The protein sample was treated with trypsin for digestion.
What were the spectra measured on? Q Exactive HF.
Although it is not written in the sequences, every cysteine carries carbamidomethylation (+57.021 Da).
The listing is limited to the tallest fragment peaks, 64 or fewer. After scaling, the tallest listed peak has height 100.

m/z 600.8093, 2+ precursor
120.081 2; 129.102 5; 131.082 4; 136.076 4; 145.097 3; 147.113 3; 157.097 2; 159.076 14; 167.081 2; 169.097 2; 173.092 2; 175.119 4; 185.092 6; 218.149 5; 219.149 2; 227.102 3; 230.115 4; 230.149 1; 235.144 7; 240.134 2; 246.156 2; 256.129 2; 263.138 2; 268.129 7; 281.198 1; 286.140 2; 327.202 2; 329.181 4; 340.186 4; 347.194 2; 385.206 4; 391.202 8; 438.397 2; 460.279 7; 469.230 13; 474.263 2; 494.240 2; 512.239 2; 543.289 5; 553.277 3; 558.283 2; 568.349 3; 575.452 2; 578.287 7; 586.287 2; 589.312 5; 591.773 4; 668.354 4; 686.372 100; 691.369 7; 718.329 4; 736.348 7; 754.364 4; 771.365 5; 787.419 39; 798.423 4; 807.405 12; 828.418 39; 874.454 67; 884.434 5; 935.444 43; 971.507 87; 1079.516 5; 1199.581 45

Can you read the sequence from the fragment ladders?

The neutral mass calculated from the precursor m/z 600.8093 and charge 2+ is 1199.604 Da.

With water plus a proton (19.018) as the starting point, the y ladder from the C-terminus reads:
y1 147.113: +128.095 = K
y2 218.149: +71.036 = A
y3 347.194: +129.045 = E
y4 460.279: +113.085 = L/I
y5 589.312: +129.033 = E
y6 686.372: +97.060 = P
y7 787.419: +101.047 = T
y8 874.454: +87.035 = S
y9 971.507: +97.053 = P
Step from the last y ion to MH+: 229.10 = a gap consistent with Q + T

For the b series, read from the N-terminus and start from a proton (1.007):
b2 159.076: +158.069 = a gap consistent with A + S, or G + T
b3 230.115: +71.039 = A

Together the steps give [158.069]APSTPELEAK, with each open stretch written as its mass. L stands for leucine or isoleucine, which have the same mass.

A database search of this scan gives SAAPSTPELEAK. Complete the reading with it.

- SA: calculated 158.069, observed 158.069
The peptide's calculated mass is 1199.603 Da.

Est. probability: 0.99
Explained peaks: 686.37: y6, 971.51: y9, 874.45: y8, 787.42: y7, 159.08: b2, 469.23: internal-PELE, 460.28: y4, 268.13: internal-PST-H2O, 185.09: internal-PS, 218.15: y2, 129.10: y1-H2O, 589.31: y5, 329.18: y3-H2O, 230.12: b3, 385.21: y7-H2O(2+), 131.08: a2, 340.19: internal-PEL, 668.35: y6-H2O, 227.10: internal-PE, 147.11: y1, 157.10: internal-PS-CO, 256.13: internal-APS, 512.24: internal-PSTPE, 286.14: internal-PST, 167.08: internal-PS-H2O, 240.13: internal-AAP, 169.10: internal-AP, 347.19: y3